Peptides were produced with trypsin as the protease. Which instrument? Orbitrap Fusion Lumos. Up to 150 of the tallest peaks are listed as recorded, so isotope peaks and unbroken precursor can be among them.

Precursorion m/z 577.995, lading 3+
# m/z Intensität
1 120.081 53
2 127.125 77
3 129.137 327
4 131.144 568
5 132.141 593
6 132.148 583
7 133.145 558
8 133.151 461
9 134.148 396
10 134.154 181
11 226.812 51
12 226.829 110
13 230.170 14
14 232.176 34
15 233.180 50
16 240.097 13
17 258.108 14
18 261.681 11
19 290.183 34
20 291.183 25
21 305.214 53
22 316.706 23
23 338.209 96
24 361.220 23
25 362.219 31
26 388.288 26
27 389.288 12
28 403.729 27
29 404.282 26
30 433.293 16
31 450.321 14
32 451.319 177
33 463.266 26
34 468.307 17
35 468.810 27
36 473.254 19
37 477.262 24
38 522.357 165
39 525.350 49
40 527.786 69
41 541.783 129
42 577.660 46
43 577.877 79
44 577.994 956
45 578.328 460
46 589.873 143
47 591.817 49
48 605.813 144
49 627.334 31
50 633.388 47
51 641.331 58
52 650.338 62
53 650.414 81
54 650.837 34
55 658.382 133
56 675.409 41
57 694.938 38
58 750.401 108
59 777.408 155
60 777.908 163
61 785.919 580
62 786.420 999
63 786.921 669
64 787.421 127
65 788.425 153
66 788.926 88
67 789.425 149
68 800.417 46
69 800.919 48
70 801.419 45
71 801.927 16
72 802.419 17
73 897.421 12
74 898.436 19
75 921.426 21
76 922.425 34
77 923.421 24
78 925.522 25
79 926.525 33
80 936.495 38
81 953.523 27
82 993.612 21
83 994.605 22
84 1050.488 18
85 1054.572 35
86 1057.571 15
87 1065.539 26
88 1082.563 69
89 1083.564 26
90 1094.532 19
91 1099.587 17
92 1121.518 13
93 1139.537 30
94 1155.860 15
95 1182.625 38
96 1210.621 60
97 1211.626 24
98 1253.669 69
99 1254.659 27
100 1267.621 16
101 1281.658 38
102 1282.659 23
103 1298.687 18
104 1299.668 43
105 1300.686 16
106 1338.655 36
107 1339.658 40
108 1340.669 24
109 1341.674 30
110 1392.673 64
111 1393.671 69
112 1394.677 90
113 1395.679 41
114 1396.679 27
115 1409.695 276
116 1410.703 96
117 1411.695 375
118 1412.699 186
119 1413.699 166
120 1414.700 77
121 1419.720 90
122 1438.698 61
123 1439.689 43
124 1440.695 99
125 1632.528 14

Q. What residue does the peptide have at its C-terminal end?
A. Residue: lysine (K).

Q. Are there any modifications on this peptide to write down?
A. Yes, the peptide carries a TMTpro tag on the N-terminus and a TMTpro tag on K9.

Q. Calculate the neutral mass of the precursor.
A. 1730.963 Da, the result of (m/z minus 1.00728) times 3.

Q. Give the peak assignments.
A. 120.081 imm F, 127.125 tag reporter, 129.137 tag reporter, 131.144 tag reporter, 132.141 tag reporter, 132.148 tag reporter, 133.145 tag reporter, 133.151 tag reporter, 134.148 tag reporter, 134.154 tag reporter, 261.681 y2++, 305.214 whole tag, 338.209 b3++, 403.729 b4++, 404.282 b1+, 451.319 y1+, 477.262 b5++, 522.357 y2+, 541.783 b6++, 577.994 precursor+++, 578.328 precursor+++ M+1, 605.813 b7++, 633.388 y3-NH3+, 641.331 b8++, 650.414 y3+, 658.382 b3-NH3+, 675.409 b3+, 925.522 a5+, 926.525 y5+, 936.495 b5-NH3+, 953.523 b5+, 1054.572 a6+, 1057.571 y6+, 1065.539 b6-NH3+, 1082.563 b6+, 1083.564 b6+ M+1, 1182.625 a7+, 1210.621 b7+, 1211.626 b7+ M+1, 1253.669 a8+, 1281.658 b8+, 1282.659 b8+ M+1

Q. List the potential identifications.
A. [TMTpro]-VRDMFEQAK[TMTpro] - near certain